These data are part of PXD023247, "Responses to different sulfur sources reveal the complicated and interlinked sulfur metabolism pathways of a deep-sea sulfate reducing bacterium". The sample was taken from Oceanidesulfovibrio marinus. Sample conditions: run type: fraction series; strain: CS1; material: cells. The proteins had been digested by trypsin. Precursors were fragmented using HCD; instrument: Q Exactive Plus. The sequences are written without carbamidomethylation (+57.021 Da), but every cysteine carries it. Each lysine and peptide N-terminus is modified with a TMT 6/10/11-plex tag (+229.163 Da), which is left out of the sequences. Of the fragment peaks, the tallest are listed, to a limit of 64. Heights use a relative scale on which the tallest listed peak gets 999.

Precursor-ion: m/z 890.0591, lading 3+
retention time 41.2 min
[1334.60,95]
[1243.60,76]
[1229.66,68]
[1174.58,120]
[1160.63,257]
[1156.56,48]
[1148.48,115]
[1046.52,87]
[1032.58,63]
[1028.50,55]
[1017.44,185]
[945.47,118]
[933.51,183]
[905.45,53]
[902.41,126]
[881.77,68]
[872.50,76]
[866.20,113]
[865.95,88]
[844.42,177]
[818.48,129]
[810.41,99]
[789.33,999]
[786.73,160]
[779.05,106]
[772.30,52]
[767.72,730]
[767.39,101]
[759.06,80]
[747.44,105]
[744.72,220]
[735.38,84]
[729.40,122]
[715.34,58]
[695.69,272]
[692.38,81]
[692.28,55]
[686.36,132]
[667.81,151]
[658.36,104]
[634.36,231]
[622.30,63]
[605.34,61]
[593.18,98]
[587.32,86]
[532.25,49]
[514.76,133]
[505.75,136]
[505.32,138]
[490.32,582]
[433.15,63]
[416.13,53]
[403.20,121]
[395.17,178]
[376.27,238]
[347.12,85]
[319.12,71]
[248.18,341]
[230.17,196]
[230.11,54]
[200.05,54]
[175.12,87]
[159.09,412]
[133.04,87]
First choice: DIEAADTTQCWMDIPCEGGNR - 99%
PTMs: only the fixed ones
Precursor mass error: -0.4 ppm
Bond coverage: 15 of 20
From protein: Adenylyl-sulfate reductase subunit beta (aprB, A0A6P1ZM66)
Location: 147-167
Measured neutral mass: 2667.155 Da
Residues whose order the peaks leave open: D1-E3, C10-W11, G18-N20
Annotation: 133.04 is immonium C(cam), 159.09 is immonium W, 175.12 is y1, 230.17 is tag ion, 395.17 is y7++, 403.20 is y4, 433.15 is internal WMD, 532.25 is y5, 587.32 is b3, 593.18 is internal CWMD, 658.36 is b4, 692.28 is y6, 729.40 is b5, 772.30 is y7-NH3, 789.33 is y7, 844.42 is b6, 902.41 is y8, 945.47 is b7, 1017.44 is y9, 1028.50 is b8-H2O, 1046.52 is b8, 1148.48 is y10, 1156.56 is b9-H2O, 1174.58 is b9